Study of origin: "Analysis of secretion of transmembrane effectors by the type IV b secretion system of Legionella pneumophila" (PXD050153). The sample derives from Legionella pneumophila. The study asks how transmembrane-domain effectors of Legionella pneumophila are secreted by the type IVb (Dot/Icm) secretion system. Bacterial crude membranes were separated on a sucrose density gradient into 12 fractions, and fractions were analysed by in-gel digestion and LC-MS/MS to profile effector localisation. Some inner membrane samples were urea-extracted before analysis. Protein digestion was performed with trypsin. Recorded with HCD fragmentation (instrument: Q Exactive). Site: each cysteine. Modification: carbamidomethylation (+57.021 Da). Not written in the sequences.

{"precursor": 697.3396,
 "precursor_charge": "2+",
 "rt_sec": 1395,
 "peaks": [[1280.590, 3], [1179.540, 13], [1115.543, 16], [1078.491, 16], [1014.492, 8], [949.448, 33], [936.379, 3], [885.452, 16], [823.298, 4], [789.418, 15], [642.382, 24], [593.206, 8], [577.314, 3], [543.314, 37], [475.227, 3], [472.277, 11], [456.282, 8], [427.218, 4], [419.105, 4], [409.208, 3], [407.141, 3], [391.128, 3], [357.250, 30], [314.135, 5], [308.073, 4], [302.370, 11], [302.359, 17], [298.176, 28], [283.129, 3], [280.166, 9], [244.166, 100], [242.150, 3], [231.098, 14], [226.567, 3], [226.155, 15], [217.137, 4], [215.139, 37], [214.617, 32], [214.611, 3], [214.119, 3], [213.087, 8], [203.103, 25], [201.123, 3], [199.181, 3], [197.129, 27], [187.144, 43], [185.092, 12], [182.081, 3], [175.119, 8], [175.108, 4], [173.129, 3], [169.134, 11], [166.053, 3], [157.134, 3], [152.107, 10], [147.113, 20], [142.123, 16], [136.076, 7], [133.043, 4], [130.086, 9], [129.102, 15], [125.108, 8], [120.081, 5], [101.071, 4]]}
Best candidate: LTTECM(ox)VADLPK
Confidence: very high
Also possible: none close
Formula: C58H100N14O21S2 | Monoisotopic mass: 1392.6629 Da | Mass error: +1.3 ppm | Intensity explained: 74% | Backbone bonds with an ion: 11 of 11 | Observed mass: 1392.665 Da | Specificity: one end was not made by the enzyme | Order taken from the database: none
Identified fragments:
129.102,y(1)-H2O
130.086,y(1)-NH3
133.043,imm(C(cam))
147.113,y(1)
175.108,internal TT-CO
185.092,internal TT-H2O
187.144,a(2)
197.129,b(2)-H2O
203.103,internal TT
213.087,internal TE-H2O
215.139,b(2)
226.155,y(2)-H2O
231.098,internal TE
244.166,y(2)
298.176,b(3)-H2O
308.073,internal CM(ox)
357.250,y(3)
391.128,internal TEC
407.141,internal CM(ox)V
427.218,b(4)-H2O
472.277,y(4)
475.227,y(8)++
543.314,y(5)
642.382,y(6)
789.418,y(7)
885.452,y(8)-CH4SO
949.448,y(8)
1014.492,y(9)-CH4SO
1078.491,y(9)
1115.543,y(10)-CH4SO
1179.540,y(10)
1280.590,y(11)